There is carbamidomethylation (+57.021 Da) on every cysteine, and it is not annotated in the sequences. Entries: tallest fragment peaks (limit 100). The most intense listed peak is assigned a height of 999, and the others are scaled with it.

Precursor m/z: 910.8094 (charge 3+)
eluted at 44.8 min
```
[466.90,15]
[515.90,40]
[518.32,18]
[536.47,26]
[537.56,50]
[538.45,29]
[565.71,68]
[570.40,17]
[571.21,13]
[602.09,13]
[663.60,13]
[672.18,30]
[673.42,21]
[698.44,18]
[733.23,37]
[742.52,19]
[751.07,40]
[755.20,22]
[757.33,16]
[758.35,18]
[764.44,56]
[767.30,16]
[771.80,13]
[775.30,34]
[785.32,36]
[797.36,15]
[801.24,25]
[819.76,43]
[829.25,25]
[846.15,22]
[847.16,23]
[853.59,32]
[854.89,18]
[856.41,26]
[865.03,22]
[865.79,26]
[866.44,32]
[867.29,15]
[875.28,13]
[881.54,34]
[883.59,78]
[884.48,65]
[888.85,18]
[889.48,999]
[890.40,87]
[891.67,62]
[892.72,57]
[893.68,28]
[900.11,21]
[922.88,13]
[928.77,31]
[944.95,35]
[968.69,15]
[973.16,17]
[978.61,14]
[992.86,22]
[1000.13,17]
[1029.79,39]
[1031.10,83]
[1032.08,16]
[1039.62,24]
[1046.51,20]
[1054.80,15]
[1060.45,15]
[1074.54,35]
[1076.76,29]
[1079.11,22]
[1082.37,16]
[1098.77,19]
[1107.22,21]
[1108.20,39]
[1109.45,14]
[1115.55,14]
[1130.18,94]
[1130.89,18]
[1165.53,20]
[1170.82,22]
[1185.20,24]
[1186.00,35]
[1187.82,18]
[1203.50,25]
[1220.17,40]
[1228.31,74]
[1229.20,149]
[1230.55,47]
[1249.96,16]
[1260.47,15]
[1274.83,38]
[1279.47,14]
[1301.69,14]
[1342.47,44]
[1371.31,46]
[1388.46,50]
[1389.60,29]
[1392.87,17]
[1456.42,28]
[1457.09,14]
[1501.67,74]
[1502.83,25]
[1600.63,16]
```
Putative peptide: AIERSDIVM(ox)VVLNAEEGIQEQDKK
Confidence: firm
Next best: none in contention
Elemental formula: C115H196N32O42S
Precursor mass error: +5.8 ppm
Bond coverage: 8 of 23
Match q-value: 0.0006
Observed mass: 2729.406 Da
Peak labels: 775.30 = y6; 1203.50 = y10; 1388.46 = y12 +NA; 1501.67 = y13 +L; 1029.79 = y18++; 672.18 = b6; 785.32 = b7 +I; 1031.10 = b9 +VM(ox); 1130.18 = b10 +V; 1229.20 = b11 +V; 1342.47 = b12 +L; 764.44 = b14++ +NA; 1032.08 = b9 isotope; 1389.60 = y12 isotope; 1502.83 = y13 isotope

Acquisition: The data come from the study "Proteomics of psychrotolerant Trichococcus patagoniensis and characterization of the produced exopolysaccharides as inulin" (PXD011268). The sample was sourced from Trichococcus patagoniensis. The sample: strain: DSM 18806T; material: cells; treatment: growth at 0 °C; extract: French press lysate, in-gel tryptic digest; fraction: gel slice c. Enzymatic digestion was performed using trypsin. Note that the data were acquired on LTQ Orbitrap with CID fragmentation. Fragment m/z values are accurate only to about 0.5.